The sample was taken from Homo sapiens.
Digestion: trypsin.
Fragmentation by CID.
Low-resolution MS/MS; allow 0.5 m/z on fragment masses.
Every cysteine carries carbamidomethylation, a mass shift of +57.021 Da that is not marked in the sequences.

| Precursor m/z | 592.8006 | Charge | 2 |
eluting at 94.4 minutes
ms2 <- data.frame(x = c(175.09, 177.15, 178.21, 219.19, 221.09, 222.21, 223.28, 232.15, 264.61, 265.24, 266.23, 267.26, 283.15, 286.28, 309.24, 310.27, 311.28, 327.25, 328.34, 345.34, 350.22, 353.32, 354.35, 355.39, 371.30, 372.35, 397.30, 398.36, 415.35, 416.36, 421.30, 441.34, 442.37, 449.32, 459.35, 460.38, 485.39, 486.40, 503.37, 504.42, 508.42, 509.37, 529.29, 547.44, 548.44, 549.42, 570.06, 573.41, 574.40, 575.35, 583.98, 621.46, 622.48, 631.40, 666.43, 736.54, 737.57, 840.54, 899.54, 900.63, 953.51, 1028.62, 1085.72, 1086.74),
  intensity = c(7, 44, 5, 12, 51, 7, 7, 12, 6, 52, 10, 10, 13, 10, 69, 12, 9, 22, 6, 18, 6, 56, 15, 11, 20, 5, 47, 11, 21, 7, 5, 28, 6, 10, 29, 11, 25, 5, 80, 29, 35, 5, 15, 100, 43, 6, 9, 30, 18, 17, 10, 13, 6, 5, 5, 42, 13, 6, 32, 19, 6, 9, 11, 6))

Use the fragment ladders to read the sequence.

Taking the precursor at m/z 592.8006 with its charge of 2+, we get a neutral mass of 1183.587 Da.

The y series is read from the C-terminus and starts from water plus a proton (19.018):
y1 175.09: +156.07 = R
y2 232.15: +57.06 = G
y3 345.34: +113.19 = L/I
y4 508.42: +163.08 = Y
y5 621.46: +113.04 = L/I
y6 736.54: +115.08 = maybe D
y7 899.54: +163.00 = Y
y8 1028.62: +129.08 = E
y9 1085.72: +57.10 = G
Last y ion to MH+: 98.87 = V

b series, read from the N-terminus, starting from a proton (1.007):
b ion 286.28: +285.27 = perhaps E + R, or V + W (order unknown)
b ion 449.32: +163.04 = Y
b ion 840.54: +391.22 = a gap (residues unknown)
b ion 953.51: +112.97 = L/I
Remainder from the last b ion to MH+ minus water: 213.07 = perhaps G + R, or N + V (order unknown)

Together the steps give VGEY{115.08}LYLGR, with each open stretch written as its mass. L is written for L/I.

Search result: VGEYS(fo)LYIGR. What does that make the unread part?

Gap 115.08 -> S(fo) (115.027)
The whole peptide comes to 1183.587 Da, against 1183.587 measured.

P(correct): 90%
Peak annotations:
175.09	y1+
232.15	y2+
286.28	b3+
327.25	y3-H2O+
345.34	y3+
421.30	a4+
449.32	b4+
508.42	y4+
509.37	y4+ M+1
583.98	precursor-H2O++
621.46	y5+
622.48	y5+ M+1
736.54	y6+
737.57	y6+ M+1
840.54	b7+
899.54	y7+
900.63	y7+ M+1
953.51	b8+
1028.62	y8+
1085.72	y9+
1086.74	y9+ M+1